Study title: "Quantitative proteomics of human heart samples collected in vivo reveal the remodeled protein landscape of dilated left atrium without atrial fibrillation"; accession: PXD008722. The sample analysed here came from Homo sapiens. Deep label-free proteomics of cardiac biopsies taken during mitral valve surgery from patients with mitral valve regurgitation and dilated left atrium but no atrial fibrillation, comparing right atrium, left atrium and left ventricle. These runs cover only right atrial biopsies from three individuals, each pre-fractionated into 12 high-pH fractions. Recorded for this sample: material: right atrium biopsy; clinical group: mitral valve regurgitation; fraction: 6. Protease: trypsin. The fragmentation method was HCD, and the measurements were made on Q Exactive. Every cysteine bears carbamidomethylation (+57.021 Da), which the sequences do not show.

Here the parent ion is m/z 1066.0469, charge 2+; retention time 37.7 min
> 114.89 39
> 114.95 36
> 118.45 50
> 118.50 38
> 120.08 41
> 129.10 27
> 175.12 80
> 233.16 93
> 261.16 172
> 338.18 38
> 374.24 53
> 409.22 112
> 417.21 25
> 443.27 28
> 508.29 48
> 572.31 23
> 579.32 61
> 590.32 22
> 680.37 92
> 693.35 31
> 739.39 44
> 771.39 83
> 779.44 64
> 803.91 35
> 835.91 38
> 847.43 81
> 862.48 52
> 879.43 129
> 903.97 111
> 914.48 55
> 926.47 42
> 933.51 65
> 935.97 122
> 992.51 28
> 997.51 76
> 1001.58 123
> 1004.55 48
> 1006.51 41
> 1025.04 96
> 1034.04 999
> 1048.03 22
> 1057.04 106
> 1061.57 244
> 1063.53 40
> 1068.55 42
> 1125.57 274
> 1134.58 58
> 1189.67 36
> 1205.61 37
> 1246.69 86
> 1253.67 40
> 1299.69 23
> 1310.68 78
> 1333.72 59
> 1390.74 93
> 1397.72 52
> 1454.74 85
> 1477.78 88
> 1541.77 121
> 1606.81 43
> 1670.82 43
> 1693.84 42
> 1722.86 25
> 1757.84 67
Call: FLLSESGSGKGAAM(+15.99)VTAVAYR
Confidence: 99%
Lower-ranked matches: none in contention
Bond coverage: 20 of 20; Protein match: Hexokinase-1 (HK1, P19367); Taxon: Homo sapiens; Precursor neutral mass: 2130.079 Da; Order not shown by the fragments: none
Marked peaks: 120.08 F immonium; 175.12 y1; 233.16 a2; 261.16 b2; 338.18 y2; 374.24 b3; 409.22 y3; 443.27 b4-H2O; 508.29 y4; 572.31 b5-H2O; 579.32 y5; 590.32 b5; 680.37 y6; 739.39 y16-CH4SO 2+; 771.39 y16 2+; 779.44 y7; 803.91 y17-CH4SO 2+; 835.91 y17 2+; 847.43 y18-CH4SO 2+; 862.48 y8-CH4SO; 879.43 y18 2+; 903.97 y19-CH4SO 2+; 926.47 y8; 933.51 y9-CH4SO; 935.97 y19 2+; 992.51 y20 2+; 997.51 y9; 1004.55 y10-CH4SO; 1006.51 b10; 1034.04 p-CH4SO 2+; 1057.04 p-H2O 2+; 1061.57 y11-CH4SO; 1063.53 b11; 1068.55 y10; 1125.57 y11; 1134.58 b12; 1189.67 y12-CH4SO; 1205.61 b13; 1246.69 y13-CH4SO; 1253.67 y12; 1310.68 y13; 1333.72 y14-CH4SO; 1390.74 y15-CH4SO; 1397.72 y14; 1454.74 y15; 1477.78 y16-CH4SO; 1541.77 y16; 1606.81 y17-CH4SO; 1670.82 y17; 1693.84 y18-CH4SO; 1722.86 b18; 1757.84 y18